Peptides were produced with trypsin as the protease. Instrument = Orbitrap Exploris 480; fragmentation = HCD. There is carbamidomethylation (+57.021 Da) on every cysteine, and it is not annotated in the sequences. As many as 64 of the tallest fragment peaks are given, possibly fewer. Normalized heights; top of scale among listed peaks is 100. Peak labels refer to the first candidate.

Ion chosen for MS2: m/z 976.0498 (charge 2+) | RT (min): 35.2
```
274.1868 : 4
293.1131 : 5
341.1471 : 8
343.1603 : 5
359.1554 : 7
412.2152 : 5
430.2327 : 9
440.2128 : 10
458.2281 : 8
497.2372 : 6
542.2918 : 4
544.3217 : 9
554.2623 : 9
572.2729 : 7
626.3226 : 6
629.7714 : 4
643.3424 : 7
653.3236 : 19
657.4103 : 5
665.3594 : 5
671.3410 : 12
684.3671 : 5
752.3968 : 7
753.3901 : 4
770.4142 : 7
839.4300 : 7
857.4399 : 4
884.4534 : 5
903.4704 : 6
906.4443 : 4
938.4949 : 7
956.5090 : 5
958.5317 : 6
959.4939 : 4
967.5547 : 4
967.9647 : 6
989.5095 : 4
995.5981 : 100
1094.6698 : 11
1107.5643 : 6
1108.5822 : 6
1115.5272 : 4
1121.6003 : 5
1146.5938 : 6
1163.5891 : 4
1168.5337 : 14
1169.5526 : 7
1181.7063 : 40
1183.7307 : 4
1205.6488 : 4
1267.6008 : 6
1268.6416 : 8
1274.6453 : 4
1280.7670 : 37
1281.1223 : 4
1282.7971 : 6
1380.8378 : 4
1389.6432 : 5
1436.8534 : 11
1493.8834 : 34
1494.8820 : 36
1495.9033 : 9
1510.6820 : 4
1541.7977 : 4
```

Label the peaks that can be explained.
995.5981 (y8), 1181.7063 (y10), 1280.7670 (y11), 1494.8820 (y14 13C), 1493.8834 (y14), 653.3236 (b8-H2O), 671.3410 (b8), 1094.6698 (y9), 1436.8534 (y13), 440.2128 (b5-H2O), 544.3217 (y4), 554.2623 (b7-H2O), 430.2327 (a5), 458.2281 (b5), 341.1471 (b4-H2O), 839.4300 (b10-H2O), 770.4142 (b9), 938.4949 (b11-H2O), 359.1554 (b4), 643.3424 (a8), 752.3968 (b9-H2O), 572.2729 (b7), 497.2372 (b6-H2O), 657.4103 (y5), 956.5090 (b11), 967.5547 (parent-NH3^2), 1163.5891 (b13-H2O), 857.4399 (b10)

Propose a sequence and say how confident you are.
ETAGVGGVVSVPQLLQLQR
Confidence: secure, 99%

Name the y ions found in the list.
y4, y5, y8, y9, y10, y11, y13 and y14.

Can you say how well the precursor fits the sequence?
The calculated m/z is 976.0522, so the error is -2.4 ppm.

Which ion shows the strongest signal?
m/z: 995.5981 | Ion: y8 | Description: the last 8 residues (PQLLQLQR), charge 1+